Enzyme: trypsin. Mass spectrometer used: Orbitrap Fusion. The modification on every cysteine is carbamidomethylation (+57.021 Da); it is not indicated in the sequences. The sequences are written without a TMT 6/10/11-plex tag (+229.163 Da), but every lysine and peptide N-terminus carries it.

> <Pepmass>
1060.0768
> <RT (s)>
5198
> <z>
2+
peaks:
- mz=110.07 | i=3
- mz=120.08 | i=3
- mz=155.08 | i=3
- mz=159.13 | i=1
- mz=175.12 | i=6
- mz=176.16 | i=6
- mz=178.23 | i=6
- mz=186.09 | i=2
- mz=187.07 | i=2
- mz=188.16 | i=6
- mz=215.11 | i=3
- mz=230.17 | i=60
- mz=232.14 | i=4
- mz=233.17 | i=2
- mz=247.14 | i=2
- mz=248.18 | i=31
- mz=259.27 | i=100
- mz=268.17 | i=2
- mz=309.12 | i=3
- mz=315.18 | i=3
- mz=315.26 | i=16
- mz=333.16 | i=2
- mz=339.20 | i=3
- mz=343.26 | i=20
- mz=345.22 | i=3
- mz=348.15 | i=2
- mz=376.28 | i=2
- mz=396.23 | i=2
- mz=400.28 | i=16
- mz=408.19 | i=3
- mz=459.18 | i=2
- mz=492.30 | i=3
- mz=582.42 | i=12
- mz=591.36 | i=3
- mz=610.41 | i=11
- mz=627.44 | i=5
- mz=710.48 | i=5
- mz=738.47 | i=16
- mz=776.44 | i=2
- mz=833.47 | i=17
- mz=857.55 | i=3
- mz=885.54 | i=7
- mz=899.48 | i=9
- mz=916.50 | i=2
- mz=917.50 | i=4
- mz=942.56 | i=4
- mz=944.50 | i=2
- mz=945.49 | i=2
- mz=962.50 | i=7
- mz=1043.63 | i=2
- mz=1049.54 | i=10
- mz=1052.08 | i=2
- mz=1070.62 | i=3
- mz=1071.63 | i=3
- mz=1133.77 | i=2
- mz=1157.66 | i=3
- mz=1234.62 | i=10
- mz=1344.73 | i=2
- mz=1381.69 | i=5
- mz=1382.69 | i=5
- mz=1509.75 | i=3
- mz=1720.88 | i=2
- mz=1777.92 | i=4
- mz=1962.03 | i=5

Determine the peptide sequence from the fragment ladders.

Precursor (2+) at m/z 1060.0768: neutral mass 2118.139 Da.

y series | from C-terminus | start H2O + H+ (19.018):
y1 175.12: +156.10 = R
y2 232.14: +57.02 = G
y3 345.22: +113.08 = L/I
y4 492.30: +147.08 = F
y5 591.36: +99.06 = V
y7 776.44: +185.08 = tentatively A + N, or G + Q, order unknown
y8 833.47: +57.03 = G
y9 962.50: +129.03 = possibly E
y10 1049.54: +87.04 = S
y12 1234.62: +185.08 = tentatively A + N, or G + Q, order unknown
y13 1381.69: +147.07 = F
y14 1509.75: +128.06 = Q
The gap from the last y ion to the whole peptide (MH+) is 609.40, which corresponds to residues not identified by this step

b series, reading in from the N-terminus, initial value a proton (1.007):
b1 343.26: +342.25 = L/I with the terminal +229.16
b2 400.28: +57.02 = G
b4 610.41: +210.13 = tentatively L/I + P, order unknown
b5 738.47: +128.06 = Q
b6 885.54: +147.07 = F
b7 942.56: +57.02 = G
b8 1070.62: +128.06 = Q
b9 1157.66: +87.04 = S

That gives LG<210.13>QFGQS<129.03>G<185.08>VFLGR; these steps do not settle the rest. I and L are not distinguished.

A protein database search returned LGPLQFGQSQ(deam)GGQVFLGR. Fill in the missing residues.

210.13: PL, 210.137 by calculation
129.03: Q(deam), 129.043 by calculation
185.08: GQ, 185.080 by calculation
Total: 2118.142 Da calculated, 2118.139 Da from the precursor.

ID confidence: confident
Ion assignments:
175.12	y1
232.14	y2
345.22	y3
492.30	y4
591.36	y5
776.44	y7
833.47	y8
962.50	y9
1049.54	y10
1234.62	y12
1381.69	y13
1509.75	y14
343.26	b1
400.28	b2
610.41	b4
738.47	b5
885.54	b6
942.56	b7
1070.62	b8
1157.66	b9
215.11	y2-NH3
315.26	a1
582.42	a4
710.48	a5
857.55	a6
268.17	GPL internal
333.16	QFG internal
339.20	PLQ internal
396.23	GPLQ internal
120.08	immonium F
230.17	whole tag
1071.63	b8 13C
1382.69	y13 13C